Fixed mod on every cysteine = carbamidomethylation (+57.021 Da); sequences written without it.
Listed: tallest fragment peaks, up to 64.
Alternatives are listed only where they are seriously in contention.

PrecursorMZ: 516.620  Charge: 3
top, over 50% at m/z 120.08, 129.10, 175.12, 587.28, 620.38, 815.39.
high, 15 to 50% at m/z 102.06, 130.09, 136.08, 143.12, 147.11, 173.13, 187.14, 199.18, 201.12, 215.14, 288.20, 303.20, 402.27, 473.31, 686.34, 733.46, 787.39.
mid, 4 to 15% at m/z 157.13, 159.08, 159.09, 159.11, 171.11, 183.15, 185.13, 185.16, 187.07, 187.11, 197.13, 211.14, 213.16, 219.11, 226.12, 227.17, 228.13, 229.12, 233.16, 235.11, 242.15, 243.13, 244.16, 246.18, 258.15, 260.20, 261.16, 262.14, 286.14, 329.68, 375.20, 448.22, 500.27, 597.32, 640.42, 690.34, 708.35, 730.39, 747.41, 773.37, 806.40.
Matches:
  LRN(deam)SDVEIFAVGVK (95%)
Modifications: deamidation on N3 | Chemical formula: C69H114N18O22 | Calculated mass: 1546.8355 Da | Intensity explained: 62% | Backbone bonds with an ion: 9 of 13 | Protein match: Collagen alpha-1(XII) chain (COL12A1, Q99715) | Residues: 564-577 | Order not shown by the fragments: L1-D5
Assignments: imm E 102.06, imm F 120.08, y1-H2O 129.10, y1-NH3 130.09, int(AV-CO) 143.12, y1 147.11, int(AV) 171.11, int(VE-CO) 201.12, int(EI-CO) 215.14, int(FA) 219.11, int(AVG) 228.13, int(VE) 229.12, int(IF-CO) 233.16, int(EI) 243.13, y2 246.18, int(IF) 261.16, y3 303.20, int(FAVG) 375.20, y4 402.27, y5 473.31, b5 587.28, y6 620.38, b6 686.34, y7 733.46, a7 787.39, b7 815.39

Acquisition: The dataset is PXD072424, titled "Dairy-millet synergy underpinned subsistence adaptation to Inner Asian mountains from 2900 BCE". Species of origin: Homo sapiens. Sample conditions: material: dental calculus; extract: EDTA demineralization, FASP tryptic digest. Proteolysis: trypsin. Tandem mass spectra were obtained on Q Exactive HF.